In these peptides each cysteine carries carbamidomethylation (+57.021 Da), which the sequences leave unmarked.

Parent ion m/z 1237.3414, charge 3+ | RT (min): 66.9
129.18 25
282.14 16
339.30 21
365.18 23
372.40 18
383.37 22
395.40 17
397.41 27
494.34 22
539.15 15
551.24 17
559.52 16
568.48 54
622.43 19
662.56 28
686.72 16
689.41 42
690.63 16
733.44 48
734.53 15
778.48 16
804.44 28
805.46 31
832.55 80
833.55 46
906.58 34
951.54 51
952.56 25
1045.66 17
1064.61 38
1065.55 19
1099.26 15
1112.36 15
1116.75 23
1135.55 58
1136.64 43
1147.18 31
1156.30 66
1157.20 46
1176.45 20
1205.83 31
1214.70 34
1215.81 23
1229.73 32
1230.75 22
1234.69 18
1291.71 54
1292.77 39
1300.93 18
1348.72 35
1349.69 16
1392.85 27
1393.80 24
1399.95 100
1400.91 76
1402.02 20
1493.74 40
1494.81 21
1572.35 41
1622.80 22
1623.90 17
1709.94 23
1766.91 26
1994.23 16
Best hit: GKPVSVPLKPLIAVPTTSGTGSETTGVAIFDYEHLK (almost certain, 99%)
Elemental formula: C169H273N41O52; Calculated monoisotopic mass: 3708.9978 Da; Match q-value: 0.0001; From protein: Hydroxyacid-oxoacid transhydrogenase, mitochondrial (ADHFE1, Q8IWW8); Species: Homo sapiens; Precursor neutral mass: 3709.002 Da; Residues the ladder does not order: G1-L8, P10-L11, I12-A13, P15-T20, Y32-E33, H34-K36
Matched peaks: 129.18 = y1-H2O, 365.18 = b4-NH3, 397.41 = y3, 568.48 = b6 or y9++, 689.41 = y5, 778.48 = b8, 804.44 = y6, 906.58 = b9, 951.54 = y7, 952.56 = y7 isotope, 1064.61 = y8, 1065.55 = y8 isotope, 1116.75 = b11, 1135.55 = y9, 1136.64 = y9 isotope, 1147.18 = y22-H2O++, 1156.30 = y22++, 1205.83 = y23++, 1229.73 = b12 or b26-H2O++, 1234.69 = y10, 1291.71 = y11, 1292.77 = y11 isotope, 1300.93 = b13, 1392.85 = y12, 1393.80 = y12 isotope, 1399.95 = b14, 1400.91 = b14 isotope, 1493.74 = y13, 1494.81 = y13 isotope, 1622.80 = y14, 1623.90 = y14 isotope, 1709.94 = y15, 1766.91 = y16

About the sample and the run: The sample is from Homo sapiens. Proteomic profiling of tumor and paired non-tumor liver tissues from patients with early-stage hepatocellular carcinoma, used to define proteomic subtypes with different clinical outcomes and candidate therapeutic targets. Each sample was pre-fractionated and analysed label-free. Digestion: trypsin. Instrument and fragmentation method: Orbitrap Fusion, HCD. Fragments were measured at unit resolution, so match them within 0.5 m/z.